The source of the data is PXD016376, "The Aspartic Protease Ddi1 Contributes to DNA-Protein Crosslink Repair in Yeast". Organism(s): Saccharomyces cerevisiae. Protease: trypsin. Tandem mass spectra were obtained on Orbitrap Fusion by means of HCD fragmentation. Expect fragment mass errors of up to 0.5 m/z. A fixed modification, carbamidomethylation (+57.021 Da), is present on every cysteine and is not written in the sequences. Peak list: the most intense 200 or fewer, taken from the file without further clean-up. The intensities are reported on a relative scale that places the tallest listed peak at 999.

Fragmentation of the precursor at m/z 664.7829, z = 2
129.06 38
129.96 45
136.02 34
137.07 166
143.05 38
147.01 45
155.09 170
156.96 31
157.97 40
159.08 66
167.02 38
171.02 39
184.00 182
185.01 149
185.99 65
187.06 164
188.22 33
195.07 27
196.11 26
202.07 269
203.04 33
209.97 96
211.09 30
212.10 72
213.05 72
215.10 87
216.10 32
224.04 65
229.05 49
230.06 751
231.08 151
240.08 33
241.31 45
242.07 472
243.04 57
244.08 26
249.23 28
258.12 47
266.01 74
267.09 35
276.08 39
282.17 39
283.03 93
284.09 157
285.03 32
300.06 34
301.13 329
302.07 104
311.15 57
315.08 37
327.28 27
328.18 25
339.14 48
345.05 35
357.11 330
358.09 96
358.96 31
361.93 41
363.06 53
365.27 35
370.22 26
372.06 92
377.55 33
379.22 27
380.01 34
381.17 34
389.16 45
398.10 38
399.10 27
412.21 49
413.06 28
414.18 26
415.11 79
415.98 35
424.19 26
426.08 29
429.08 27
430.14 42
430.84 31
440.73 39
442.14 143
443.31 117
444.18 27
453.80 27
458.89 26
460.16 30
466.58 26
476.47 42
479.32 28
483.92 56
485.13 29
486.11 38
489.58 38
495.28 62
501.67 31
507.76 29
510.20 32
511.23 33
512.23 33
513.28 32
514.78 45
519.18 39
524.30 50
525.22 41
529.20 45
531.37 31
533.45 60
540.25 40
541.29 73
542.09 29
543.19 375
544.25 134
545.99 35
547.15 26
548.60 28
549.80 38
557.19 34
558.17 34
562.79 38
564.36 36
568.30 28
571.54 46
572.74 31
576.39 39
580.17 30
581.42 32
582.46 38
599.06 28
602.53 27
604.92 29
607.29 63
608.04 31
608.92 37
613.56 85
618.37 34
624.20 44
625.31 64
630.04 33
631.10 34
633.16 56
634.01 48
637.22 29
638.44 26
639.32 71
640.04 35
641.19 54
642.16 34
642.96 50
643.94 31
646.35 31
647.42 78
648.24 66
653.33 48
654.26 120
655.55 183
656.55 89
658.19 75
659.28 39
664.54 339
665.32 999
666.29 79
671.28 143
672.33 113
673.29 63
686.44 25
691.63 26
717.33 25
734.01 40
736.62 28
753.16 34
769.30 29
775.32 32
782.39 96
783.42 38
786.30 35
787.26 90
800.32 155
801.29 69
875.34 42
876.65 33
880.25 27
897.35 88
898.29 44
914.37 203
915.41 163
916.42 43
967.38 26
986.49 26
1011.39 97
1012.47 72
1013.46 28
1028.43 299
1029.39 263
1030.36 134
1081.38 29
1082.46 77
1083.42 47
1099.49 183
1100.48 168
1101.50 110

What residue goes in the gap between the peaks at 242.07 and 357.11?
That is a gap of 115.04, so it matches aspartate (D) (residue mass 115.03).

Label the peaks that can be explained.
230.06: b2; 242.07: y2; 543.19: y4; 357.11: y3; 301.13: b3; 1028.43: y8; 202.07: a2; 914.37: y7; 1099.49: y9; 155.09: y1; 137.07: y1-H2O; 284.09: b3-NH3; 800.32: y6; 671.28: y5; 544.25: y4 13C; 654.26: y5-NH3; 1011.39: y8-NH3; 358.09: y3 13C; 283.03: b3-H2O; 897.35: y7-NH3; 415.11: b4; 1082.46: y9-NH3; 658.19: b6; 212.10: b2-H2O; 1012.47: y8-NH3 13C; 801.29: y6 13C; 159.08: Imm-W; 641.19: b6-NH3; 1083.42: y9-NH3 13C; 529.20: b5; 898.29: y7-NH3 13C; 659.28: b6 13C; 398.10: b4-NH3; 786.30: b7

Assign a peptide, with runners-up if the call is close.
* NDANNEQWDSK(+8.01) (99%)

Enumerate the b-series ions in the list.
b2, b3, b4, b5, b6 and b7.

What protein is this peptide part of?
Cytochrome c peroxidase, mitochondrial (CCP1, P00431), residues 283 to 293.

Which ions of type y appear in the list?
y1, y2, y3, y4, y5, y6, y7, y8 and y9.